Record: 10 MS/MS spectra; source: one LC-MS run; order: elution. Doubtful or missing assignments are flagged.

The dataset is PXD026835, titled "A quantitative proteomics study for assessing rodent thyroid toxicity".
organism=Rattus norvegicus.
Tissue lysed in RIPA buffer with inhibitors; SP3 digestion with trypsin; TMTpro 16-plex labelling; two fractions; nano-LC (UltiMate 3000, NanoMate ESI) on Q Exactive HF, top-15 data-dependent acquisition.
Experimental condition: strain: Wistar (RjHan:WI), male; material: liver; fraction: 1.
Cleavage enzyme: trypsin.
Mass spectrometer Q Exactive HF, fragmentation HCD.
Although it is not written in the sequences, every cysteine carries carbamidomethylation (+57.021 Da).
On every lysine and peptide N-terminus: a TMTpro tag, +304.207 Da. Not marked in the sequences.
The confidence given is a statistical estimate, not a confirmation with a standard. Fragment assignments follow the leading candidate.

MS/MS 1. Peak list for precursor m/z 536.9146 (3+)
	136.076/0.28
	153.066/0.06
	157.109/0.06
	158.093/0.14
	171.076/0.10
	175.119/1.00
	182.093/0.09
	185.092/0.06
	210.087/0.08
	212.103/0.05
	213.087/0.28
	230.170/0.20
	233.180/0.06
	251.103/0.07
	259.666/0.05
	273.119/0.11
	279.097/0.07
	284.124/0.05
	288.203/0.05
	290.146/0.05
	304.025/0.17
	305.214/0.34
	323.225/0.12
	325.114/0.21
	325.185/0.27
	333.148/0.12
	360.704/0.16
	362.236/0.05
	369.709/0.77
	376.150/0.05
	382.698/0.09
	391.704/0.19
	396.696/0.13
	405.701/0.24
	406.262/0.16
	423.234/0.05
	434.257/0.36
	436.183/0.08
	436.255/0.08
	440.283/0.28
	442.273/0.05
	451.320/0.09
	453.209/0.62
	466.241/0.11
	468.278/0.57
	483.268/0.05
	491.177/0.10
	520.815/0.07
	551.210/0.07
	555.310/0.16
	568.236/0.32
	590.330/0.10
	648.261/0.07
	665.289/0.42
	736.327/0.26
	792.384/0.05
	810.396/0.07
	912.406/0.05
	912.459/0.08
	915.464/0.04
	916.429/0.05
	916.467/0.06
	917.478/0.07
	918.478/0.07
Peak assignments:
136.076 → Imm-Y
157.109 → y1-H2O
158.093 → y1-NH3
175.119 → y1
185.092 → int PD-CO
213.087 → int PD
251.103 → int DY-CO
273.119 → y2-NH3
279.097 → int DY
284.124 → int DAP
290.146 → y2
305.214 → tag ion
333.148 → y5^2+
376.150 → int PDY
436.183 → y3-NH3
440.283 → a1
453.209 → y3
468.278 → b1
491.177 → int PDYD
551.210 → y4-NH3
568.236 → y4
648.261 → y5-NH3
665.289 → y5
736.327 → y6
Matches:
- YTMGDAPDYDR at M+1	90%

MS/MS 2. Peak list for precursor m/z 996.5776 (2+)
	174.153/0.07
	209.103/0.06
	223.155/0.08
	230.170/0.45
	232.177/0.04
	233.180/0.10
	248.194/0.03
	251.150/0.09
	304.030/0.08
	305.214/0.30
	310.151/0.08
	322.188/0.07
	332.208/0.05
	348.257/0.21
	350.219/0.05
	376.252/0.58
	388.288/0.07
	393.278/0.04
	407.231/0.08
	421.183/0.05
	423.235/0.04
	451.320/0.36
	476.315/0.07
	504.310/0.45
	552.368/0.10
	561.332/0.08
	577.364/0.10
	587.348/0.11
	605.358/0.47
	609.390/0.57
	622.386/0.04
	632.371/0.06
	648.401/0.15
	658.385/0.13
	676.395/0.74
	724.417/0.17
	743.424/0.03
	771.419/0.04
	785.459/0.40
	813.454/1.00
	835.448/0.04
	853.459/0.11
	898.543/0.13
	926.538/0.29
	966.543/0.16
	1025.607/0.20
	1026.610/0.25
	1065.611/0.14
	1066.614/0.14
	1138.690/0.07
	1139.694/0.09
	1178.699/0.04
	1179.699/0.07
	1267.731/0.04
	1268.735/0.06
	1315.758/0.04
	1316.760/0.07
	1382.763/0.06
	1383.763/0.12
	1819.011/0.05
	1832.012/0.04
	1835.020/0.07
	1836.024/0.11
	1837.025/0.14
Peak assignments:
209.103 → int AH
223.155 → int HI-CO
251.150 → int HI
305.214 → tag ion
310.151 → int TAH
322.188 → int AHI
348.257 → a1
350.219 → int HIV
376.252 → b1
423.235 → int TAHI
451.320 → y1
476.315 → a2
504.310 → b2
552.368 → y2
561.332 → b8-NH3^2+
577.364 → a3
587.348 → b3-H2O
605.358 → b3
609.390 → y3
648.401 → a4
658.385 → y9^2+
676.395 → b4
724.417 → y4
785.459 → a5
813.454 → b5
835.448 → y5-H2O
853.459 → y5
898.543 → a6
926.538 → b6
966.543 → y6
1025.607 → b7
1026.610 → b7 13C
1065.611 → y7
1066.614 → y7 13C
1138.690 → b8
1139.694 → b8 13C
1178.699 → y8
1179.699 → y8 13C
1267.731 → b9
1268.735 → b9 13C
1315.758 → y9
1316.760 → y9 13C
1382.763 → b10
1383.763 → b10 13C
Matches:
- AQTAHIVLEDGTK at M+1	99%

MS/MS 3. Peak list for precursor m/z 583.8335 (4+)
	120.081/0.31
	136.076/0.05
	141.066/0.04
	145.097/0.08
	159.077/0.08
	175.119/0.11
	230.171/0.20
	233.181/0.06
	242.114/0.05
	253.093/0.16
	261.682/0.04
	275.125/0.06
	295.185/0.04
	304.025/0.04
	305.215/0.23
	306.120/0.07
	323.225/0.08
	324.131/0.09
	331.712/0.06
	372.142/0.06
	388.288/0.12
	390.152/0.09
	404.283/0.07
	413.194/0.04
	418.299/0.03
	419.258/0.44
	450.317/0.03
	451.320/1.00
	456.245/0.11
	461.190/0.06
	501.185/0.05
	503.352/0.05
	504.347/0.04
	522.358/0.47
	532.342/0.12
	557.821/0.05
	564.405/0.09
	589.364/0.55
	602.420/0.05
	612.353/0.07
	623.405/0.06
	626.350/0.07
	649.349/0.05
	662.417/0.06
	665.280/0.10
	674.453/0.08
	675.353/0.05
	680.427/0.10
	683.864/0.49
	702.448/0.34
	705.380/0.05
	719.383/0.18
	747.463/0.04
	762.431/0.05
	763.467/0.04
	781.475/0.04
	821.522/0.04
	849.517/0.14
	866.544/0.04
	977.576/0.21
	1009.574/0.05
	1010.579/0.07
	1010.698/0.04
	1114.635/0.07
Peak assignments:
120.081 → Imm-F
141.066 → int TG-H2O
159.077 → int TG
253.093 → int HD
261.682 → y2^2+
275.125 → int HH
305.215 → tag ion
324.131 → int HDA
331.712 → y4-H2O^2+
390.152 → int HHD
413.194 → int FQH
419.258 → b1
451.320 → y1
456.245 → b9^3+
461.190 → int HHDA
504.347 → a2
522.358 → y2
532.342 → b2
557.821 → b7^2+
589.364 → b3
623.405 → y3
626.350 → b8^2+
662.417 → y4-H2O
674.453 → a4
675.353 → b9-NH3^2+
680.427 → y4
683.864 → b9^2+
702.448 → b4
719.383 → b10^2+
763.467 → y5-H2O
781.475 → y5
821.522 → a5
849.517 → b5
977.576 → b6
1114.635 → b7
Matches:
- NLGLFQHHDAITGTAK at M+1	99%

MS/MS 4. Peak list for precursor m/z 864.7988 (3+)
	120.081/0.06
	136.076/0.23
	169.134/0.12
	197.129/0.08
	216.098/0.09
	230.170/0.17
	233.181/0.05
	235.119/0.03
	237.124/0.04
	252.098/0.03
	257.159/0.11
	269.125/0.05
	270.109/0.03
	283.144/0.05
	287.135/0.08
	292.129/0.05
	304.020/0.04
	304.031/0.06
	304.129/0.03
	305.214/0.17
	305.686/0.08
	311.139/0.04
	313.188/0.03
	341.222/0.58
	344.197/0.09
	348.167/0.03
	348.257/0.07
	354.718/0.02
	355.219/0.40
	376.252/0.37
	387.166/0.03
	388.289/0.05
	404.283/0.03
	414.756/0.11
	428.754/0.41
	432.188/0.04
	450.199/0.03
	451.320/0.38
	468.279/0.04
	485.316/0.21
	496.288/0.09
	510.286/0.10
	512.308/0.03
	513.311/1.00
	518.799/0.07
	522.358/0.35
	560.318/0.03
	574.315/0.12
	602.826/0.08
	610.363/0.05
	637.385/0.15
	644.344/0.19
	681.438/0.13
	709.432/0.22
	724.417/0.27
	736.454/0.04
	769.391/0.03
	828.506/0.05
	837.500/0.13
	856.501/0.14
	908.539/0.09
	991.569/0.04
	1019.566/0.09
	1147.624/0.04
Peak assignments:
120.081 → Imm-F
136.076 → Imm-Y
169.134 → int PV-CO
197.129 → int PV
216.098 → int SQ
235.119 → int HP
257.159 → b2^2+
269.125 → int QGT-H2O
283.144 → int FY-CO
287.135 → int QGT
292.129 → int YQ
305.214 → tag ion
305.686 → b3^2+
311.139 → int FY
313.188 → int QAL
344.197 → int PVF
348.257 → a1
355.219 → b4^2+
376.252 → b1
428.754 → b5^2+
450.199 → int YQGT
451.320 → y1
485.316 → a2
510.286 → b6^2+
513.311 → b2
518.799 → y7^2+
522.358 → y2
574.315 → b7^2+
602.826 → b8^2+
610.363 → b3
637.385 → y3
644.344 → b9-H2O^2+
681.438 → a4
709.432 → b4
724.417 → y4
769.391 → b11-H2O^2+
828.506 → a5
837.500 → y5
856.501 → b5
908.539 → y6
991.569 → a6
1019.566 → b6
1147.624 → b7
Matches:
- AHPVFYQGTYSQALSDAK at M+1	99%

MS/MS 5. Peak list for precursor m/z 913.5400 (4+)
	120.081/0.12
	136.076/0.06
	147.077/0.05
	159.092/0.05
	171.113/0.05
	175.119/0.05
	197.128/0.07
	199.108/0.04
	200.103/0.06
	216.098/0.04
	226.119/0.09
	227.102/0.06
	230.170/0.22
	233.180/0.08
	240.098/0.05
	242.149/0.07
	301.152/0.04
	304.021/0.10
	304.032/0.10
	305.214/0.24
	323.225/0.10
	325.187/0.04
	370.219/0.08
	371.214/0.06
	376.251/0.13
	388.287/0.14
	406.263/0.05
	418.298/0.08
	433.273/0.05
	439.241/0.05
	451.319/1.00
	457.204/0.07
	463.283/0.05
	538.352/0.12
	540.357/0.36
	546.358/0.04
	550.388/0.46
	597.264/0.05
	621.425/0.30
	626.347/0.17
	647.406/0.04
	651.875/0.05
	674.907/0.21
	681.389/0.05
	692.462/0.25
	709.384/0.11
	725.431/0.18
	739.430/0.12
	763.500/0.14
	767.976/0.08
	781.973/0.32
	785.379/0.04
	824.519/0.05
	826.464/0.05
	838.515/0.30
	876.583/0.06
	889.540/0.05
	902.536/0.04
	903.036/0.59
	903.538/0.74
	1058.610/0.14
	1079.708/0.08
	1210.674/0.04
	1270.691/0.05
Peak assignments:
171.113 → int GI
199.108 → int PT
216.098 → int NT
227.102 → int EP
242.149 → int GLA
305.214 → tag ion
376.251 → b1
433.273 → b2
451.319 → y1
457.204 → int PTSGN
540.357 → b5^2+
550.388 → y2
621.425 → y3
647.406 → b4
674.907 → b8^2+
692.462 → y4
725.431 → b9^2+
763.500 → y5
781.973 → b10^2+
838.515 → b11^2+
876.583 → y6
903.036 → b12^2+
903.538 → b12^2+ 13C
1079.708 → b5
Matches:
- AGTLKPGDTIIEPTSGNTGIGLALAAAVK at M+2	85%
- AGTLKPGDTIIEPTSGN(deam)TGIGLALAAAVK at M+1	10%

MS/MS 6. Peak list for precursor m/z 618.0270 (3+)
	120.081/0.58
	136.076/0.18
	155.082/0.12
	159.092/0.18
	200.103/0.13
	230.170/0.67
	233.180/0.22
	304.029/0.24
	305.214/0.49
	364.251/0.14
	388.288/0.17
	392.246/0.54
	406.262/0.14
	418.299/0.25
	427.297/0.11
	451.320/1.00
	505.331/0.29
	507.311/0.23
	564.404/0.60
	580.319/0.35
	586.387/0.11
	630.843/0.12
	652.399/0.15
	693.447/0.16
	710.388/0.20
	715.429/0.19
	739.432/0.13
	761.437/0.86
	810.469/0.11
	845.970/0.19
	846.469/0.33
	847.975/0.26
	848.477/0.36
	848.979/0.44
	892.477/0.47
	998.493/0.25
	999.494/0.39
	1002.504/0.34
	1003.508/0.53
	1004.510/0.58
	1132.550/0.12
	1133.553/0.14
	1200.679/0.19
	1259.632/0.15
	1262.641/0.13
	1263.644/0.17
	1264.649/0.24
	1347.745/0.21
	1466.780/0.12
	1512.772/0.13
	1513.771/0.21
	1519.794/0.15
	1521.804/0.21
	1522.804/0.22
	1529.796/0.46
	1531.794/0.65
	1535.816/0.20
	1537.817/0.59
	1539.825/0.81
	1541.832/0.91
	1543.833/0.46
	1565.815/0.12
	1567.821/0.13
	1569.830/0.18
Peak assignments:
120.081 → Imm-F
305.214 → tag ion
364.251 → a1
392.246 → b1
451.320 → y1
505.331 → b2
564.404 → y2
652.399 → b3
693.447 → y3
739.432 → b4
810.469 → b5
1200.679 → y8
1347.745 → y9
Matches:
- SIFSAVLDELK with a sodium ion in place of a proton (+21.982 Da) (unlocalised)	90%

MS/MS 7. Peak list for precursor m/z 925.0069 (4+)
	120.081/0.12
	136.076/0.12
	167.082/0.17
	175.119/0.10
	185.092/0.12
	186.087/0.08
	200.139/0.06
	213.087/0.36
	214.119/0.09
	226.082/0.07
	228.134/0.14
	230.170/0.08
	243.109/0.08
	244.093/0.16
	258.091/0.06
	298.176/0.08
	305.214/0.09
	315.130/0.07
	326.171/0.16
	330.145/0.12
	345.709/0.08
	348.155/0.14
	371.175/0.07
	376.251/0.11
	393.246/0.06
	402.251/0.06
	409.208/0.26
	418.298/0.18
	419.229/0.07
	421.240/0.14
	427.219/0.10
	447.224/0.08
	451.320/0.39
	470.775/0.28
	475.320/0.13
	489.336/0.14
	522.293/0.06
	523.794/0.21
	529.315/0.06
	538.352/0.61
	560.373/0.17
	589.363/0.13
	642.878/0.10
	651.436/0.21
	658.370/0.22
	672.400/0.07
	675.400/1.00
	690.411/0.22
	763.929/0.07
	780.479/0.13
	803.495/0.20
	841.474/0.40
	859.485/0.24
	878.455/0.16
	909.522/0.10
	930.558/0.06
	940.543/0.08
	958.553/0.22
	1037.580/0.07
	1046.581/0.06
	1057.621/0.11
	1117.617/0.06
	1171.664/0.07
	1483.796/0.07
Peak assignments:
120.081 → Imm-F
136.076 → Imm-Y
167.082 → int PS-H2O
185.092 → int PS
186.087 → int GQ
200.139 → int NL-CO
213.087 → int DP
214.119 → int VN
228.134 → int NL
243.109 → int GQG
298.176 → int LPS
305.214 → tag ion
326.171 → int PDI
330.145 → int PSY-H2O
348.155 → int PSY
418.298 → b1
427.219 → int PDIT
447.224 → int PSYV
451.320 → y1
489.336 → b2
538.352 → y2
560.373 → b3
651.436 → y3
675.400 → b4
780.479 → y4
841.474 → b6-H2O
859.485 → b6
909.522 → y5
930.558 → a7
940.543 → b7-H2O
958.553 → b7
1037.580 → y6
1057.621 → b8
1171.664 → b9
1483.796 → y10
Matches:
- LAADPSVVNLGQGFPDITLPSYVQEELSK at M+1	99%

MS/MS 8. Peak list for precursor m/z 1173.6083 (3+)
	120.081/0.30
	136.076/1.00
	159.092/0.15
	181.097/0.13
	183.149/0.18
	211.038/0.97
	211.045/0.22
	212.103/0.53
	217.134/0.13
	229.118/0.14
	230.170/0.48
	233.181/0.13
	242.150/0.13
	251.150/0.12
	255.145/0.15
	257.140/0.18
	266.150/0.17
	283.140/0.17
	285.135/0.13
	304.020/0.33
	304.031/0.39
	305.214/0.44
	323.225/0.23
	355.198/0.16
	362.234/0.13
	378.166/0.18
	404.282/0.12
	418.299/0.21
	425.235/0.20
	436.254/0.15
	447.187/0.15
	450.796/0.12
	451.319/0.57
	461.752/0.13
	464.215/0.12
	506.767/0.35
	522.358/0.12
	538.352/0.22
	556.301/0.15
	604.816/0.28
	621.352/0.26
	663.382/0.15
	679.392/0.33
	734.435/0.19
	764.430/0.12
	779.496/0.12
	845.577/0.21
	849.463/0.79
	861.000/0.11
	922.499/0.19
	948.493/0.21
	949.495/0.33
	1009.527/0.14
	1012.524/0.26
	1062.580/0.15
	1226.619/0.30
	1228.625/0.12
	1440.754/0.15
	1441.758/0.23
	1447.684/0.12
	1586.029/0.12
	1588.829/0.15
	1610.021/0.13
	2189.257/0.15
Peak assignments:
120.081 → Imm-F
136.076 → Imm-Y
255.145 → y2-NH3
305.214 → tag ion
378.166 → int DYV
621.352 → b3
679.392 → y5
734.435 → b4
849.463 → b5
948.493 → y8
949.495 → y8 13C
1012.524 → b6
1226.619 → b8
Matches:
- STQLDYVDLYIIHFPM(ox)ALQ(deam)PGDIFFPR at M+1	75%
- STQLDYVDLYIIHFPM(ox)ALQPGDIFFPR at M+2	10%

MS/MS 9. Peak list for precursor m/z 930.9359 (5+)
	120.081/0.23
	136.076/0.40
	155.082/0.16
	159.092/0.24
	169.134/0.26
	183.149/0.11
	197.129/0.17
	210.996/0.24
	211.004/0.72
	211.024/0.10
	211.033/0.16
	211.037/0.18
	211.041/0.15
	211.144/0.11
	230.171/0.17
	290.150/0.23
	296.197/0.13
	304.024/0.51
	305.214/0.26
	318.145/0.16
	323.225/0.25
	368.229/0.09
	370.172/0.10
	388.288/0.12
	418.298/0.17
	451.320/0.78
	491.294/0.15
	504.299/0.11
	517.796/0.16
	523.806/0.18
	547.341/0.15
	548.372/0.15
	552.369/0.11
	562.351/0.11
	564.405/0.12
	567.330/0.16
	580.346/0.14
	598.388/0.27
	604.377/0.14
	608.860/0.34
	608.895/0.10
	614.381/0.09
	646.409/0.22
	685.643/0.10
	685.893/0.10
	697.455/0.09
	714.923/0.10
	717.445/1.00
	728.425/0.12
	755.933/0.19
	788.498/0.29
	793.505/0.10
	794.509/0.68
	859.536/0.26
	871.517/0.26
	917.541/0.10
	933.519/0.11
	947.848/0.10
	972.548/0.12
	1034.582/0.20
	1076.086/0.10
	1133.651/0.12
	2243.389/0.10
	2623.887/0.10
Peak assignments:
120.081 → Imm-F
136.076 → Imm-Y
159.092 → Imm-W
296.197 → int VVP
305.214 → tag ion
318.145 → int PGY
370.172 → int PGTN
418.298 → b1
451.320 → y1
547.341 → b2
598.388 → y2
646.409 → b3
697.455 → y3
717.445 → b4
794.509 → y4
871.517 → b6
1034.582 → b7
1133.651 → b8
Matches:
- IEVAPGYVITVLTWPGTNPLLHSILLNSHTDVVPVFK at M+2	85%

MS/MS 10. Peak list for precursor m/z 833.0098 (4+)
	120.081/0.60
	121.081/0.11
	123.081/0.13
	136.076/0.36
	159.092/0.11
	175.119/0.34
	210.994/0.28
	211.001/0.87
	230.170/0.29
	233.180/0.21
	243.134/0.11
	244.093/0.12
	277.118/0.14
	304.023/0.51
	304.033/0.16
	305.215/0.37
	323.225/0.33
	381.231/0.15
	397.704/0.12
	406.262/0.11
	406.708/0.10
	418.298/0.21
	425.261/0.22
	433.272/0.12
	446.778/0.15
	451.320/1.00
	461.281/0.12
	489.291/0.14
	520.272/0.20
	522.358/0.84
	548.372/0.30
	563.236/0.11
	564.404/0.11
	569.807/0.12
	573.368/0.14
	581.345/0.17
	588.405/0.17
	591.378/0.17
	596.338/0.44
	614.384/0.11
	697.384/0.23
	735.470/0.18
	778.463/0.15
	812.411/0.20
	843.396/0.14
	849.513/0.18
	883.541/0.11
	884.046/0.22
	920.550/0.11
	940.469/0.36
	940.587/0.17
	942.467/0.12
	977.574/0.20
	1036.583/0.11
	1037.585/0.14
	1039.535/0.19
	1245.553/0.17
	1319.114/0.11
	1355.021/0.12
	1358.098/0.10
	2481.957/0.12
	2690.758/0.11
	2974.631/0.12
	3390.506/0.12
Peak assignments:
120.081 → Imm-F
305.215 → tag ion
418.298 → b1
425.261 → y5^2+
451.320 → y1
522.358 → y2
573.368 → int GKT-H2O
588.405 → b3
591.378 → int GKT
735.470 → b4
849.513 → b6
883.541 → b13^2+
884.046 → b13^2+ 13C
920.550 → b7
977.574 → b8
Matches:
- IGLFGGAGVGKTVLIMELINNVAK at M+2	85%